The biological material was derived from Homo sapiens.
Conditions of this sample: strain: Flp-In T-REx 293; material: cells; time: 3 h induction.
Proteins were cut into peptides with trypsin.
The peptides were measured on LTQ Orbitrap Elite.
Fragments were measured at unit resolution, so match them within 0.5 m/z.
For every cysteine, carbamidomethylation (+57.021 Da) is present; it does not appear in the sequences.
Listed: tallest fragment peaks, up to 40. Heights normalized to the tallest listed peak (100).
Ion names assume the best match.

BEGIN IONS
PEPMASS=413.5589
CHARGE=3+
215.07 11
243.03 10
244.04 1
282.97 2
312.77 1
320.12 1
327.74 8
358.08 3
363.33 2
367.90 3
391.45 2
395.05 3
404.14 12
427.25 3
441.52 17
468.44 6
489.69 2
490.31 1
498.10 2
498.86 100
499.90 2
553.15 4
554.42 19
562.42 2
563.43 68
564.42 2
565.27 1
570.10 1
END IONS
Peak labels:
427.25 → y3 +FVR(+6)
367.90 → y6^2 +GLH
441.52 → y7^2 +F
498.86 → y8^2 +D
563.43 → y9^2 +E
243.03 → b2 +IE
358.08 → b3 +D
562.42 → b5 +FG
554.42 → y9-H2O^2
215.07 → a2
Peptide call: IEDFGLHFVR(+6)
ID confidence: high
Could also be: -
Modified residues: a heavy SILAC label on R10; Monoisotopic mass: 1237.6551 Da; Precursor mass error: -0.2 ppm; Matched intensity: 81%; Backbone bonds with an ion: 6 of 9; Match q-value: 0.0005; Protein match: Inositol polyphosphate 5-phosphatase K (INPP5K, Q9BT40); Location: 197-206; Species: Homo sapiens